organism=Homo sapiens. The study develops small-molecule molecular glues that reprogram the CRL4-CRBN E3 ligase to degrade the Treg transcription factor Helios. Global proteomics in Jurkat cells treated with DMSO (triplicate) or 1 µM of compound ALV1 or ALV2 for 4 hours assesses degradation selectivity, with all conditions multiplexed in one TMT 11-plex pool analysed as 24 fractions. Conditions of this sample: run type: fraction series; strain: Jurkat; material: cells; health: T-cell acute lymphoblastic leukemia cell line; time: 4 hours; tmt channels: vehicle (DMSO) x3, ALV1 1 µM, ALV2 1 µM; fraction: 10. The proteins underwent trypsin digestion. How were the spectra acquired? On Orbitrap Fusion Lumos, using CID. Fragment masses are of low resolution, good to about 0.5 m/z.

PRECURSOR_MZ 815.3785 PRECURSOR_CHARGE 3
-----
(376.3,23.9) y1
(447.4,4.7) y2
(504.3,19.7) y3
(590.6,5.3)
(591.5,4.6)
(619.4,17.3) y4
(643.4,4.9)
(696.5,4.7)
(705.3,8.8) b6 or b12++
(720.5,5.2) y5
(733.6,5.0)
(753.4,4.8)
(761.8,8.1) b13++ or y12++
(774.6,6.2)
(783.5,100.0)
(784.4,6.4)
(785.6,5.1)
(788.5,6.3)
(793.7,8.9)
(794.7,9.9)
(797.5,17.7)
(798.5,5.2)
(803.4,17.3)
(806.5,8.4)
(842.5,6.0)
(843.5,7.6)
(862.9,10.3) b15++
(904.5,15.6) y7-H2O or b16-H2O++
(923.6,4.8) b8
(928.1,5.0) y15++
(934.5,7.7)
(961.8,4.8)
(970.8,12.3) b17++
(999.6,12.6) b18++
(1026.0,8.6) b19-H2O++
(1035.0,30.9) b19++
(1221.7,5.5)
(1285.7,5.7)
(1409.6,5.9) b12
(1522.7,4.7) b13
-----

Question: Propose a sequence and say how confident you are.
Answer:
* LMTIMDSMNDQELDSTDGAK(tmt) | near certain, 99%